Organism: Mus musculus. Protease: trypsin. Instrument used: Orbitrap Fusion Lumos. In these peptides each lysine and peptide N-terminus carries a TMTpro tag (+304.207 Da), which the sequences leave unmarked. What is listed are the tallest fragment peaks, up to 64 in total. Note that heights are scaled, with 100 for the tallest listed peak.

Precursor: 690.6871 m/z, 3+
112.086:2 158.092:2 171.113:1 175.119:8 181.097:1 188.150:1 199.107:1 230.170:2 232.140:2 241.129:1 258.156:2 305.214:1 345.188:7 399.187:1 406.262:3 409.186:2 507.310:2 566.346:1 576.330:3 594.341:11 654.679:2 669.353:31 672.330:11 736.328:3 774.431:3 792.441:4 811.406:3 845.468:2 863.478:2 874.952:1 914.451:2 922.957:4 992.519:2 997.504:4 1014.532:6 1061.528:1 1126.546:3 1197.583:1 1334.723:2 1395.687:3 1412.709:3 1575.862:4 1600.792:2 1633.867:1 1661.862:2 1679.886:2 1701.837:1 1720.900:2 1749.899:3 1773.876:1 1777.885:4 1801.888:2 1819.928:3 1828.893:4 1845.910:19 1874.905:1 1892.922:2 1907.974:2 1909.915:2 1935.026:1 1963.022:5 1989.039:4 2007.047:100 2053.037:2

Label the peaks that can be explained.
y1 +R 175.119; y3 +SM[Oxidation] 409.186; y6 +PTE 736.328; b1 +T 406.262; b2 +T 507.310; b3 +S 594.341; b5 +PT 792.441; b6 +A 863.478; b7 +E 992.519; b10 +SVR 1334.723; b13 +PTE 1661.862; b14^2 +S 874.952; y1-17 158.092; y2-64 258.156; y3-64 345.188; y6-64 672.330; y9-64 1014.532; y13-64 1412.709; y15-64 1600.792; b3-18 576.330; b5-18 774.431; b6-18 845.468; a3 566.346; a13 1633.867; parent-64^3 669.353; imm(R-17) 112.086; cleaved tag 305.214

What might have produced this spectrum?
{"TTSPTAESVRPTESM[Oxidation]R": "firm, 99%"}

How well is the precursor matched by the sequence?
Against the calculated m/z of 690.6867, the error is +0.5 ppm.

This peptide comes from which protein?
Hormone-sensitive lipase (Lipe, P54310), residues 540 to 555.